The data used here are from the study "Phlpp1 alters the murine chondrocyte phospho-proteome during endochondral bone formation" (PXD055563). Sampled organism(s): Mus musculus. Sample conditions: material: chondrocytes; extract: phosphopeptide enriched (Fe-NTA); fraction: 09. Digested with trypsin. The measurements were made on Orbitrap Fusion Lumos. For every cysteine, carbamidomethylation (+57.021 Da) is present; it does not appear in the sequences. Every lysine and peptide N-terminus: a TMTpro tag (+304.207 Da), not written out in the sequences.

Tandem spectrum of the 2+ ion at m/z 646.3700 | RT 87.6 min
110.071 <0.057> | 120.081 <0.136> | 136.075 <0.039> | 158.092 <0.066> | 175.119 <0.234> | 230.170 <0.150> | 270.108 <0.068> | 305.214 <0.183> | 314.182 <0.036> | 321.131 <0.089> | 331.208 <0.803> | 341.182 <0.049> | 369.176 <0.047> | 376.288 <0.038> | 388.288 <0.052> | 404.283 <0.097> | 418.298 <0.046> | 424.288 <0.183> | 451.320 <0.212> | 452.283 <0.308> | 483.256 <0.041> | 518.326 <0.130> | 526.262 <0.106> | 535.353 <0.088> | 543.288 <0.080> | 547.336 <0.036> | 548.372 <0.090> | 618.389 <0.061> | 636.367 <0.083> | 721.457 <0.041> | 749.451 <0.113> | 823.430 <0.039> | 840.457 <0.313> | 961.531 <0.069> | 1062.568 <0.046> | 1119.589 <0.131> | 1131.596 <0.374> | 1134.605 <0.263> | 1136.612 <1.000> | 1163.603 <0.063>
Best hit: FPSLPDGVR
Assignment confidence: very high, 99%
Alternatives: none
Modifications: only the fixed ones
Elemental formula: C53[13C]7H95N13[15N]2O16
Precursor error: -0.2 ppm
Matched intensity: 48%
Backbone bonds with an ion: 5 of 8
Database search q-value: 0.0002
Protein: Collagen alpha-2(XI) chain (Col11a2, Q64739)
Protein positions: 40-48
Organism: Mus musculus
Residues the ladder does not order: P2-S3, P5-D6, G7-V8
Explained peaks: 331.208 [y3], 840.457 [y8], 452.283 [b1], 175.119 [y1], 305.214 [tag ion], 424.288 [a1], 120.081 [Imm-F], 749.451 [b4], 526.262 [y5-NH3], 636.367 [b3], 543.288 [y5], 961.531 [b6], 270.108 [int. PDG], 158.092 [y1-NH3], 369.176 [int. PDGV], 721.457 [a4], 823.430 [y8-NH3], 314.182 [y3-NH3]